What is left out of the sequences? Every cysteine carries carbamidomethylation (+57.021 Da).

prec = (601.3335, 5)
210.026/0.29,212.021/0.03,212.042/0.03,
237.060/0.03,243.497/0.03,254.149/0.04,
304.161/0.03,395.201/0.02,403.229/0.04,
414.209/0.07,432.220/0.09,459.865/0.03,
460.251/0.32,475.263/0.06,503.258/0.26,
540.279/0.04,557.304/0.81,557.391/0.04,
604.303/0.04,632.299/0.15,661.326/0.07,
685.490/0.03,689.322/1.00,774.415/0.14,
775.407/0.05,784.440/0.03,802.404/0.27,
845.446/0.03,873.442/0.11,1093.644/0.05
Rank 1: RSSTAEGIAPSARPFPQRPLVNLPGVER
Posterior probability: 90%
Chemical formula: C131H216N42O39; Mass error: +3.4 ppm; Share of listed intensity explained: 85%; Order not fixed by the main ion series: R1-T4, P10-R18, P19-L23, E27-R28
Interpreted peaks: 254.149 (internal-PGV), 304.161 (y2), 403.229 (y3), 414.209 (b4-H2O), 432.220 (b4), 460.251 (y4), 475.263 (a5), 503.258 (b5), 540.279 (y5-NH3), 557.304 (y5), 604.303 (a6), 632.299 (b6), 661.326 (a7), 689.322 (b7), 774.415 (a8), 802.404 (b8), 845.446 (a9), 873.442 (b9), 1093.644 (y10)

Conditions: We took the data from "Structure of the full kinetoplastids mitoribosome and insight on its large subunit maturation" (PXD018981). Species in the dataset: Leishmania tarentolae and Trypanosoma cruzi cruzi. Protein cleavage by trypsin. The instrument used was Q Exactive.